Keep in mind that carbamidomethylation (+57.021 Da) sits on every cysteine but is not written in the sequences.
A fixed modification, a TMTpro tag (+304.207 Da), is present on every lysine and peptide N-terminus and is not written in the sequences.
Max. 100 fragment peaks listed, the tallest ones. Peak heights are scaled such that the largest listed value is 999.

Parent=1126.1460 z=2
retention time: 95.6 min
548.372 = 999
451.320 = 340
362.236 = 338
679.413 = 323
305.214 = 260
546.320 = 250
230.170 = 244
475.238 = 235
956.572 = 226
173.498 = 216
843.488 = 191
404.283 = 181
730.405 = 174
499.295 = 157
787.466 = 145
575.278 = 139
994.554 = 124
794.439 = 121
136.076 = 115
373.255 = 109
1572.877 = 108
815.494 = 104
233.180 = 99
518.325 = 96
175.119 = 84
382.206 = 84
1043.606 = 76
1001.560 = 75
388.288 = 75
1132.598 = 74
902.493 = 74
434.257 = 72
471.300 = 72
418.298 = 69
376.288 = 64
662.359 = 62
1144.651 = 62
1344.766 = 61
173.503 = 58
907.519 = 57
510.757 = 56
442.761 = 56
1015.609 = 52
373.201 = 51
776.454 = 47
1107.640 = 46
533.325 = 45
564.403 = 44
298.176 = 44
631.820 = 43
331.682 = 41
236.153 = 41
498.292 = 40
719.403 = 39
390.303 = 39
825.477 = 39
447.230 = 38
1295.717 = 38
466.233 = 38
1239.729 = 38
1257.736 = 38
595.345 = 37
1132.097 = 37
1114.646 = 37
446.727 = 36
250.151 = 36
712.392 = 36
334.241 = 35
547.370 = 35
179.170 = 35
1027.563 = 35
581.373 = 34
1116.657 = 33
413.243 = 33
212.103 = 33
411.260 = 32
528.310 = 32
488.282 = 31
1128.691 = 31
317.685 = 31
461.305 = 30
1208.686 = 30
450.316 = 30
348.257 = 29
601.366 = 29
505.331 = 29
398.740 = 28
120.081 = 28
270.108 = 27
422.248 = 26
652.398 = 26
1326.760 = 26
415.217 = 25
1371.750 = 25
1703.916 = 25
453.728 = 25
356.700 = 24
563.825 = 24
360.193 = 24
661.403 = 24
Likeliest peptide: GPSPSLLSTISLDMPK
Probability correct: 99%
Elemental formula: C88[13C]14H173N19[15N]4O30S; Matched intensity: 54%; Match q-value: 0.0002; Precursor neutral mass: 2250.277 Da; Order not shown by the fragments: P2-S3, P4-S5
Explained peaks: 451.320: y1 +K | 548.372: y2 +P | 679.413: y3 +M | 794.439: y4 +D | 907.519: y5 +L | 994.554: y6 +S | 1107.640: y7 +I | 1208.686: y8 +T | 1295.717: y9 +S | 362.236: b1 +G | 546.320: b3 +PS | 730.405: b5 +PS | 843.488: b6 +L | 956.572: b7 +L | 1043.606: b8 +S | 1144.651: b9 +T | 1257.736: b10 +I | 1344.766: b11 +S | 1572.877: b13 +LD | 1703.916: b14 +M | 661.403: y3-H2O | 528.310: b3-H2O | 712.392: b5-H2O | 825.477: b6-H2O | 1239.729: b10-H2O | 1326.760: b11-H2O | 334.241: a1 | 518.325: a3 | 815.494: a6 | 1015.609: a8 | 1116.657: a9 | 298.176: int PSL | 411.260: int PSLL | 498.292: int PSLLS | 595.345: int PSPSLL | 305.214: whole tag

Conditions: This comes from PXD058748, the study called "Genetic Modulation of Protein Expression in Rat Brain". Sample origin: Rattus norvegicus. Sample conditions: material: whole brain. Peptides were produced with trypsin as the protease. Measured on Orbitrap Fusion (HCD).